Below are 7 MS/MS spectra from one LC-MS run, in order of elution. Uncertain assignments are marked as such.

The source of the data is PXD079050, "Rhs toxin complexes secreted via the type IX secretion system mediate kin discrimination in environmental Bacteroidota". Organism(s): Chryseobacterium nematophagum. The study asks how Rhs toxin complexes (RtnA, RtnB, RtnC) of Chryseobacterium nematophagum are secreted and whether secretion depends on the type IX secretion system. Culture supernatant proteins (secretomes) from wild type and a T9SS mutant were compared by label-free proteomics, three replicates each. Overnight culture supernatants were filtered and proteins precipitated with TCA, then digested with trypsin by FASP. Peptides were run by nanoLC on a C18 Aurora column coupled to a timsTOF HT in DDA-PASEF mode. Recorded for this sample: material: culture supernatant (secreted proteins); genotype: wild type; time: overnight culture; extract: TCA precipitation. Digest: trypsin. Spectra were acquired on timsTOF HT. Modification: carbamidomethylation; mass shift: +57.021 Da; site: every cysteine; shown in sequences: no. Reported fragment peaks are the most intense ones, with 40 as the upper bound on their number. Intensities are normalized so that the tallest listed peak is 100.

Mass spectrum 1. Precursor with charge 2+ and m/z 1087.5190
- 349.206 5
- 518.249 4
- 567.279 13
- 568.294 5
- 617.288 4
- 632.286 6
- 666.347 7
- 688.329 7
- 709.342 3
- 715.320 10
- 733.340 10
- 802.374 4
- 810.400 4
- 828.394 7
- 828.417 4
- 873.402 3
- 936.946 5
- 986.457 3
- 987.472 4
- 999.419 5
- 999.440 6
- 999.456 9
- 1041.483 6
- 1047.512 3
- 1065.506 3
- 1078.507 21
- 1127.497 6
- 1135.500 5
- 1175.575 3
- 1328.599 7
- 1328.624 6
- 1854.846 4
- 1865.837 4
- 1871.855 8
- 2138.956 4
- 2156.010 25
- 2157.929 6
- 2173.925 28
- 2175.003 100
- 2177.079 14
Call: unknown

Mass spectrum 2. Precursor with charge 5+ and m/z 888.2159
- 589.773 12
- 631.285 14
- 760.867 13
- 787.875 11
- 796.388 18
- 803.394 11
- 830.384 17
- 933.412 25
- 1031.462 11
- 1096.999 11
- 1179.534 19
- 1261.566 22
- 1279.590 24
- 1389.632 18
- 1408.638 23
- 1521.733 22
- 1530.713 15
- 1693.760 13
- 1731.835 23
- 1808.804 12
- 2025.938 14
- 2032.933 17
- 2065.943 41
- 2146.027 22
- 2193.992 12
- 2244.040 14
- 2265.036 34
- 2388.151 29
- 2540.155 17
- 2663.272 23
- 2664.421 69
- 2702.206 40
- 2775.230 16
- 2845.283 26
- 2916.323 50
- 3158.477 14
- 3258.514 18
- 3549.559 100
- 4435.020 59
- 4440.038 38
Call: RPNGYNQSNFTQIAAAYEFAQSIGDYSTNSPNHHGTPPQ[+0.9840]R (30%); or RPNGYNQSNFTQIAAAYEFAQSIGDYSTN[+0.9840]SPNHHGTPPQR (25%); or RPNGYNQSNFTQIAAAYEFAQSIGDYSTNSPN[+0.9840]HHGTPPQR (25%)
The fragments leave the site open.
What each peak is (top candidate):
2065.943 y19
2265.036 y21
933.412 y17 2+
1279.590 b11
1261.566 b11-H2O
1389.632 b12-H2O
796.388 b14 2+
830.384 b7
2775.230 y25
1530.713 y14
2244.040 b20
3158.477 y29
631.285 b11-H2O 2+
2025.938 b18
760.867 b13 2+
1693.760 y15
1808.804 y16
589.773 b10 2+
2193.992 y20
787.875 b14-NH3 2+
1031.462 b9

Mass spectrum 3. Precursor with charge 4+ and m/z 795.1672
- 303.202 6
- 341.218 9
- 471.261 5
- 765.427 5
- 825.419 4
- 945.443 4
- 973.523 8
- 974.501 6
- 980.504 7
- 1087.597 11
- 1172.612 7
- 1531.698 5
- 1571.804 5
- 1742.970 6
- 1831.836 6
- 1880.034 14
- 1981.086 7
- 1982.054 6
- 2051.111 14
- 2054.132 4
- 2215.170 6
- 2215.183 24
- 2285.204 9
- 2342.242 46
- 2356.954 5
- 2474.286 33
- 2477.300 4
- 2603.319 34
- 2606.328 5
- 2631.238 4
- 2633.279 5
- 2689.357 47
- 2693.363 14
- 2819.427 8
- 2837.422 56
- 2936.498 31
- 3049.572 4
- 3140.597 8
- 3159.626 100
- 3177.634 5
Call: QLVFSEMGAYATHNVSNIKLEN[+0.9840]NSIIVGK (40%); or QLVFSEMGAYATHNVSNIKLENN[+0.9840]SIIVGK (35%)
The fragments leave the site open.
What each peak is (top candidate):
2837.422 y26
2603.319 y24
2474.286 y23
2936.498 y27
1880.034 y17
1087.597 y10
341.218 b3
2819.427 y26-H2O
1981.086 y18
974.501 y9
1742.970 y16
303.202 y3
1831.836 b17-H2O
2215.170 y20
3177.634 prec
1531.698 b14-H2O
765.427 y14 2+
471.261 b4-NH3
825.419 y23 3+
2631.238 b24-H2O
945.443 b9-H2O
3049.572 y28

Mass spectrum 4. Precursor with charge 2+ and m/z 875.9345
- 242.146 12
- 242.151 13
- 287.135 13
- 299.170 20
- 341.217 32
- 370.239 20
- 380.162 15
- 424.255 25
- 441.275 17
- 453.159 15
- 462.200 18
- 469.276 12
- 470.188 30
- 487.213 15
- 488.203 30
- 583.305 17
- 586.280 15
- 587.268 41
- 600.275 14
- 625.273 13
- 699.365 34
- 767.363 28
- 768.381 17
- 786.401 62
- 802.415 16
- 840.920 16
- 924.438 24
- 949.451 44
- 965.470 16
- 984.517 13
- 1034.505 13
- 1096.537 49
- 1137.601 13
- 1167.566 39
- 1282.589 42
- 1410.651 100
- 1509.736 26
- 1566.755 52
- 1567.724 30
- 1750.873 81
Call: ALGVGADAFYSLVD[-18.0106]NEK (45%); or ALGVGADAFYSLVDNE[-18.0106]K (40%)
The fragments leave the site open.
Source protein: T9SS C-terminal target domain-containing protein (D1632_04965, A0A3M7LFJ5)
What each peak is (top candidate):
1410.651 y13
1750.873 prec
786.401 y7
1566.755 y15
1096.537 y9
949.451 y8
1282.589 y11
1167.566 y10
699.365 y6
341.217 b4
470.188 y4-NH3
1509.736 y14
768.381 y7-H2O
802.415 b9
965.470 b10
586.280 y5
487.213 y4
242.151 b3
1034.505 b11-H2O
469.276 b6

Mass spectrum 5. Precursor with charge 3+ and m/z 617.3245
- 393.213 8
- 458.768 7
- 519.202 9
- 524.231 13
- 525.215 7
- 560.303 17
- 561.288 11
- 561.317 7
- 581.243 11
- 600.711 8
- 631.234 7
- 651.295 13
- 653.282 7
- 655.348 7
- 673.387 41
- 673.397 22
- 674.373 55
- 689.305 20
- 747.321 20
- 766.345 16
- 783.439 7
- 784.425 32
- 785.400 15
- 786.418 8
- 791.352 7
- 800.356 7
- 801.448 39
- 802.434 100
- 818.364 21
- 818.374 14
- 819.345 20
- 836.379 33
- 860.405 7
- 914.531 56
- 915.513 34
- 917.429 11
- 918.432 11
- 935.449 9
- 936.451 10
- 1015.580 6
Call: AVNTSTDFVIQLDNAIK at M+1 (65%); or AVNTSTDFVIQLDN[+0.9840]AIK (10%); or AVNTSTDFVIQ[+0.9840]LDNAIK (10%)
What each peak is (top candidate):
914.531 y8
673.387 y6
801.448 y7
836.379 b8
784.425 y7-NH3
818.364 b8-H2O
689.305 b7
819.345 b8-NH3
560.303 y5
918.432 b9-NH3
917.429 b9-H2O
936.451 b9 isotope
935.449 b9
783.439 y7-H2O

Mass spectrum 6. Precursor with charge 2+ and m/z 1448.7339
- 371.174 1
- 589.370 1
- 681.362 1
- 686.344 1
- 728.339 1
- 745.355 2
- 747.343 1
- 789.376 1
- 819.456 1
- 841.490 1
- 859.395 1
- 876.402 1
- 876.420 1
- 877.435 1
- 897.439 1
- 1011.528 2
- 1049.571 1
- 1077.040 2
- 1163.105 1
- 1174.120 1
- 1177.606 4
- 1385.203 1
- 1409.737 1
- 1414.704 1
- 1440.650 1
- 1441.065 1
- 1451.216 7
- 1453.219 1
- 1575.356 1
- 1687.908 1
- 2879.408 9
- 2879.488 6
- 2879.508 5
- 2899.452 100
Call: EINMSGIMPGNYIISVETQTQ[+0.9840]TVNKK (50%)
What each peak is:
1177.606 y10
745.355 b7
819.456 y7
728.339 b7-NH3
589.370 y5
876.402 b8

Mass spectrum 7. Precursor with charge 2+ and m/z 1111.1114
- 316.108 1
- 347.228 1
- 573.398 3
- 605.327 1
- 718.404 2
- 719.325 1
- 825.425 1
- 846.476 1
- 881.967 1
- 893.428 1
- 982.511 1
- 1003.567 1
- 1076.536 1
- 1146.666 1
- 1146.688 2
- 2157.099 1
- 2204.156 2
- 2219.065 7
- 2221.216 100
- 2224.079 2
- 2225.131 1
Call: SIKEFLQN[+0.9840]NPSEFILLSIK (50%); or SIKEFLQNNPSEFILLSIK at M+1 (15%); or SIKEFLQNN[+0.9840]PSEFILLSIK (10%); or SIKEFLQ[+0.9840]NNPSEFILLSIK (10%)
What each peak is (top candidate):
2221.216 prec
573.398 y5
718.404 b6
846.476 b7
347.228 y3
1146.666 y10
605.327 b5